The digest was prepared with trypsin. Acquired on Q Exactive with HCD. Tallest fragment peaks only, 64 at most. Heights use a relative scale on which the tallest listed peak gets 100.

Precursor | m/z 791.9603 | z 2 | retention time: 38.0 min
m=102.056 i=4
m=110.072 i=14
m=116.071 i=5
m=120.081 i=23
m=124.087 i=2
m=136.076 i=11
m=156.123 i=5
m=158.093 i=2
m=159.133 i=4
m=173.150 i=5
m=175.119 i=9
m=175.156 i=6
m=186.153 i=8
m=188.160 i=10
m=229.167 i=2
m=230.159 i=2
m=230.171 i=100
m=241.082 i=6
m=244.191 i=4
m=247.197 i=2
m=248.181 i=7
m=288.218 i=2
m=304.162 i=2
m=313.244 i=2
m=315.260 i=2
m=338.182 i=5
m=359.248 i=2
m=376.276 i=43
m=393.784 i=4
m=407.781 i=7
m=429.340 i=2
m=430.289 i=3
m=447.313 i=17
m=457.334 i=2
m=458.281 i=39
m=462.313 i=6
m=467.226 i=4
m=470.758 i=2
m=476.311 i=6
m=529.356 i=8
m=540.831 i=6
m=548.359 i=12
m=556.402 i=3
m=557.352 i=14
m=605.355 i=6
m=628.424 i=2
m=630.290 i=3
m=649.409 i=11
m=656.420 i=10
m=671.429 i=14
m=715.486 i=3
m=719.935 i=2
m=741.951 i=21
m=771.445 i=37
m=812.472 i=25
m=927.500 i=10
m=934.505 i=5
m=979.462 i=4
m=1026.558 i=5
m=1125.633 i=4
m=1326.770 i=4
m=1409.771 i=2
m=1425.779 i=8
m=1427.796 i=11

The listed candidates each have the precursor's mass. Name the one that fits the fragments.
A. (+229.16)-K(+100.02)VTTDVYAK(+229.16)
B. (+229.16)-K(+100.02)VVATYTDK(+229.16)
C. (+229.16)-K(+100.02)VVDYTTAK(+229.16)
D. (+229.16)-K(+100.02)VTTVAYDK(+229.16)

Answer: C

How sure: fairly high
Explained peaks: tag ion = 230.171; y1 = 376.276; b1 = 458.281; b4 = 771.445; y5 = 812.472; y2 = 447.313; b2 = 557.352; y3 = 548.359; Imm-Y = 136.076; y4 = 649.409; b3 = 656.420; y6 = 927.500; a2 = 529.356; y7 = 1026.558; b5 = 934.505; y8 = 1125.633; a1 = 430.289; a3 = 628.424; y1-NH3 = 359.248